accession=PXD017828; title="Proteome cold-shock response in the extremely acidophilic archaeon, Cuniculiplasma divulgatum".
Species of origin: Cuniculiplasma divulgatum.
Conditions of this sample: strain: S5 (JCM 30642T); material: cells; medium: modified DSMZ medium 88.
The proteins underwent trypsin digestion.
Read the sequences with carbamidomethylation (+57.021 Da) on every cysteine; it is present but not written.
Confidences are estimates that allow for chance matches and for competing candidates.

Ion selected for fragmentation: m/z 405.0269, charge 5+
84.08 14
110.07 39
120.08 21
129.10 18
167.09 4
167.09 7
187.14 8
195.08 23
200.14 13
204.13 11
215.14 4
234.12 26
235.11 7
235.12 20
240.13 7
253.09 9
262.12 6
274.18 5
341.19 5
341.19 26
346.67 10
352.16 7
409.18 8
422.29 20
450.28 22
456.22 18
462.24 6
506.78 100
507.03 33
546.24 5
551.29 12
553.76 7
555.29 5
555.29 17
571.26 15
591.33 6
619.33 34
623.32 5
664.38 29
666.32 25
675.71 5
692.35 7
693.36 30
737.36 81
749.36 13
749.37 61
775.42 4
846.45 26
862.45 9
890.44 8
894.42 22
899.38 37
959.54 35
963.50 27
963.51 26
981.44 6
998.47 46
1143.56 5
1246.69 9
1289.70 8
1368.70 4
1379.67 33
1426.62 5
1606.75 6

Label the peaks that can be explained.
y2 +GK 204.13
y3 +H 341.19
y4 +D 456.22
y5 +V 555.29
y6 +H 692.35
y6^2 346.67
y7 +G 749.37
y8 +I 862.45
y9 +T 963.50
y12 +NLV 1289.70
b6 619.33
b8 +IN 846.45
b9 +L 959.54
a6 591.33
int(HVD) 352.16
int(GHVD) 409.18
int(PHIN) 462.24

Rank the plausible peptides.
AGQKPHINLVTIGHVDHGK - 0.99

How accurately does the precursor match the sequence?
theoretical_mz=405.0266; error=+0.7 ppm.

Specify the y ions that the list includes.
y2, y3, y4, y5, y6, y7, y8, y9 and y12.